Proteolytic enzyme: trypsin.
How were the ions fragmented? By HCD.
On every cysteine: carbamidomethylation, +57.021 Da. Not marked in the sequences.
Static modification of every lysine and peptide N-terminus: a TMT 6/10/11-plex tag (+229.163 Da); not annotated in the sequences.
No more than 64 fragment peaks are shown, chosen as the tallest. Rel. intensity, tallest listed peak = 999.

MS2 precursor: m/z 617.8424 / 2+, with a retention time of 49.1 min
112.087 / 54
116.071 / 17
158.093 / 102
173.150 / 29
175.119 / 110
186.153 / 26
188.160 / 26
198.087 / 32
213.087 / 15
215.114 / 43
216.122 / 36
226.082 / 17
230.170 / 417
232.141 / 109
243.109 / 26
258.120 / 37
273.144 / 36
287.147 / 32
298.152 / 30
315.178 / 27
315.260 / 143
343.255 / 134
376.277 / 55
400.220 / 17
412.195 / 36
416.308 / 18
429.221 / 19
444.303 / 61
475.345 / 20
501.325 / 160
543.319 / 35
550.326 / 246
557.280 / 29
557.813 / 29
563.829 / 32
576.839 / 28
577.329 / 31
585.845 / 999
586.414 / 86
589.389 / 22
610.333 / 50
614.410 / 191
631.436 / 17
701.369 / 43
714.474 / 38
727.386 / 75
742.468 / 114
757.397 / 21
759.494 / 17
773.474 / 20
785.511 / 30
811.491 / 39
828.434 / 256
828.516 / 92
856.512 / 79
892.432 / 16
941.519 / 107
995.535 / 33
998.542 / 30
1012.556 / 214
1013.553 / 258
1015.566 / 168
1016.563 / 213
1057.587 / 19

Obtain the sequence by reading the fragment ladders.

The precursor is at m/z 617.8424, its charge is 2+, and its neutral mass is 1233.670 Da.

y series, C-terminal end first, starting from the mass of water plus a proton (19.018):
y1 175.119: +156.101 = R
y2 232.141: +57.022 = G
y? 892.432: +660.291 = an unread stretch
The last y ion falls 342.25 short of MH+, which corresponds to L/I with the terminal +229.16

b series read N-terminus first; origin at a proton (1.007):
b1 343.255: +342.248 = L/I with the terminal +229.16
b2 444.303: +101.048 = T
b3 501.325: +57.022 = G
b4 614.410: +113.085 = L/I
b5 742.468: +128.058 = Q
b6 856.512: +114.044 = N
(MH+ - H2O) less the final b ion: 360.15 = an unread stretch

From b 856.512, y 232.141 and the neutral mass: 147.03 = M(+15.99)

The peptide matched here is ITGIQNM[Oxidation]GR; its mass is calculated as 1233.670 Da. These steps cannot tell L from I.

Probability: 0.99
Labelled peaks:
585.845 → precursor-CH4SO^2
230.170 → cleaved tag
828.434 → y8-CH4SO
614.410 → b4
501.325 → b3
315.260 → a1
343.255 → b1
742.468 → b5
175.119 → y1
232.141 → y2
158.093 → y1-NH3
828.516 → a6
586.414 → a4
856.512 → b6
727.386 → y7-CH4SO
444.303 → b2
112.087 → R-NH3 immonium
215.114 → y2-NH3
714.474 → a5
557.280 → y5-CH4SO
315.178 → y3-CH4SO
429.221 → y4-CH4SO
416.308 → a2
400.220 → int TGIQ
892.432 → y8